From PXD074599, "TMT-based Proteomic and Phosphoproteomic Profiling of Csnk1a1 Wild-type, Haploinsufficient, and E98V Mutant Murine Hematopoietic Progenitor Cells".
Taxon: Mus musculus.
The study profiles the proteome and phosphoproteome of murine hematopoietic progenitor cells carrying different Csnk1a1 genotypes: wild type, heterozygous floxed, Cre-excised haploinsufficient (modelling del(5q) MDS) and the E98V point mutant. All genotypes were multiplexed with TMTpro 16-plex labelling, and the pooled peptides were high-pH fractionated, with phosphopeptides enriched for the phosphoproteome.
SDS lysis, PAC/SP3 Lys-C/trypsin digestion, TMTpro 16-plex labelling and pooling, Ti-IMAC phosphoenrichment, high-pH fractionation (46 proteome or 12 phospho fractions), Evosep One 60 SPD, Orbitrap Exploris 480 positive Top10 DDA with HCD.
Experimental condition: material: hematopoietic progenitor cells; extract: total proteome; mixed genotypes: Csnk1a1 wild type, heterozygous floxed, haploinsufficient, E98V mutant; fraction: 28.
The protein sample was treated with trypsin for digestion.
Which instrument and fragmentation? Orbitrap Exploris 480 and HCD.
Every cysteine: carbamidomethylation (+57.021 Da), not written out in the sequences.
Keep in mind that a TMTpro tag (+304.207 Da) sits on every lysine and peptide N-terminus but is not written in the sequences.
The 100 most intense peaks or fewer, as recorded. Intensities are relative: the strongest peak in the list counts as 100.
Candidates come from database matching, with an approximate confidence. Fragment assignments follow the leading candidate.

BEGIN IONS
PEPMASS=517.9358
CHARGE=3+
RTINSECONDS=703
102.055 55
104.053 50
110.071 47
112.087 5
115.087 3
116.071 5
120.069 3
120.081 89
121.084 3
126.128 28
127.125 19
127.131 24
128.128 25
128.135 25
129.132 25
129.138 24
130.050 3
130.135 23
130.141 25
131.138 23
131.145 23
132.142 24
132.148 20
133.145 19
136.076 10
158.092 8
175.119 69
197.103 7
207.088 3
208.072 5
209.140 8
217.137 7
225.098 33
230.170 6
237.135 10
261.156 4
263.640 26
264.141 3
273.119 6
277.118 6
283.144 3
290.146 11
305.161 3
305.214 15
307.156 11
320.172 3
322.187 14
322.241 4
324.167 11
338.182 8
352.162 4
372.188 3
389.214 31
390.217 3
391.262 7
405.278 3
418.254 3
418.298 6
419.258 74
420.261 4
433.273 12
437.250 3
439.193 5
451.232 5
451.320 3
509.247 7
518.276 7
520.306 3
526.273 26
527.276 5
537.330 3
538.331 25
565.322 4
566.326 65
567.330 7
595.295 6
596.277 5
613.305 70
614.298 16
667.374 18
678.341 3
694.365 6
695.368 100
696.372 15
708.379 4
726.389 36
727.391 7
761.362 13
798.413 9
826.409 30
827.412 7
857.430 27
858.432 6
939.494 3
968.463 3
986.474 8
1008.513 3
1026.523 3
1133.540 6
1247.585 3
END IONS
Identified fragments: 175.12 is y(1) +R, 290.15 is y(2) +D, 389.21 is y(3) +V, 526.27 is y(4) +H, 263.64 is y(4)(2+), 613.31 is y(5) +S, 307.16 is y(5)(2+), 726.39 is y(6) +L, 857.43 is y(7) +M, 986.47 is y(8) +E, 1133.54 is y(9) +F, 419.26 is b(1) +N, 566.33 is b(2) +F, 695.37 is b(3) +E, 826.41 is b(4) +M, 939.49 is b(5) +L, 1026.52 is b(6) +S, 158.09 is y(1)-NH3, 273.12 is y(2)-NH3, 372.19 is y(3)-NH3, 509.25 is y(4)-NH3, 595.30 is y(5)-H2O, 596.28 is y(5)-NH3, 708.38 is y(6)-H2O, 968.46 is y(8)-H2O, 678.34 is b(3)-NH3, 1008.51 is b(6)-H2O, 391.26 is a(1), 538.33 is a(2), 667.37 is a(3), 798.41 is a(4), 197.10 is internal SH-CO, 207.09 is internal SH-H2O, 209.14 is internal HV-CO, 225.10 is internal SH, 237.14 is internal HV, 277.12 is internal FE, 320.17 is internal LSH-H2O, 324.17 is internal SHV, 338.18 is internal LSH, 352.16 is internal HVD, 437.25 is internal LSHV, 439.19 is internal SHVD, 102.06 is E immonium, 104.05 is M immonium, 110.07 is H immonium, 112.09 is R-NH3 immonium, 120.08 is F immonium, 305.21 is cleaved tag, 126.13 is tag reporter, 127.13 is tag reporter, 127.13 is tag reporter, 128.13 is tag reporter, 128.14 is tag reporter, 129.13 is tag reporter, 129.14 is tag reporter, 130.14 is tag reporter, 130.14 is tag reporter, 131.14 is tag reporter, 131.15 is tag reporter, 132.14 is tag reporter, 132.15 is tag reporter, 133.15 is tag reporter, 121.08 is F immonium M+1, 264.14 is y(4)(2+) M+1, 390.22 is y(3) M+1, 420.26 is b(1) M+1, 527.28 is y(4) M+1, 567.33 is b(2) M+1, 696.37 is b(3) M+1, 727.39 is y(6) M+1, 827.41 is b(4) M+1, 858.43 is y(7) M+1
Possible peptides:
1. NFEMLSHVDR, 99%
Modified residues: only the fixed ones | Theoretical neutral mass: 1550.7836 Da | Precursor error: +1.3 ppm | Share of listed intensity explained: 90% | Cleavages seen: 9 of 9 | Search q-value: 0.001 | Protein's organism: Mus musculus | Order not fixed by the main ion series: none